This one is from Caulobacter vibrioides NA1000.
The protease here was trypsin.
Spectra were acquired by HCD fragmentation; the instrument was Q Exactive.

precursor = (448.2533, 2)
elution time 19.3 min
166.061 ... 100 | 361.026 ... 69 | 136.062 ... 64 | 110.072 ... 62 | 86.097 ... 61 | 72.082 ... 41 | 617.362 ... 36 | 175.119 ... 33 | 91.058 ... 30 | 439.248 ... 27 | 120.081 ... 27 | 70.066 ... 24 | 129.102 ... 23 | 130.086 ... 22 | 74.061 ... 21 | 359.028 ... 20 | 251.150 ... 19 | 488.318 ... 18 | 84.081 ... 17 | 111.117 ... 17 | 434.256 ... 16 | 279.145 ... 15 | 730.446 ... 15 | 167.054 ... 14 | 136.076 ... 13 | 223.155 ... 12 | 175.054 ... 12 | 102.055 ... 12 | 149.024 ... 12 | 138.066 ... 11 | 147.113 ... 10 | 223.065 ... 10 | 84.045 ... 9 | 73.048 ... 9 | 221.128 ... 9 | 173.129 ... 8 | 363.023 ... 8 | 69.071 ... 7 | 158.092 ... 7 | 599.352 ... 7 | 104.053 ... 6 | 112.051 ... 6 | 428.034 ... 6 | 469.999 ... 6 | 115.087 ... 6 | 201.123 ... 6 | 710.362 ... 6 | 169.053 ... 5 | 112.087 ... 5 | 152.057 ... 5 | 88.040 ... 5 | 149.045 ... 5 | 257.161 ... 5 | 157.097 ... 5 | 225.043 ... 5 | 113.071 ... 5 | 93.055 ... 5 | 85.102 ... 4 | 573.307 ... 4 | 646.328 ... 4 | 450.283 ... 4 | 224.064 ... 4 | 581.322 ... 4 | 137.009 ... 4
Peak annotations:
175.119 y1 +R
488.318 y4 +TIV
617.362 y5 +E
730.446 y6 +I
166.061 b1 +[Formyl]-H
279.145 b2 +I
158.092 y1-NH3
257.161 y2-NH3
599.352 y5-H2O
138.066 a1
251.150 a2
439.248 prec-H2O^2+
72.082 Imm-V
74.061 Imm-T
84.045 Imm-E-H2O
86.097 Imm-L/I
102.055 Imm-E
110.072 Imm-H
112.087 Imm-R-NH3
Sequences that fit:
* [Formyl]-HIETIVR: 85%
* other: 15%
Modified residues: formylation on the N-terminus | Molecular formula: C39H66N12O12 | Monoisotopic mass: 894.4923 Da | Matched intensity: 47% | Cleavages seen: 4 of 6 | Source protein: DNA-directed RNA polymerase subunit beta' (rpoC, Q9AAU1) | Stretches of unproven order: T4-V6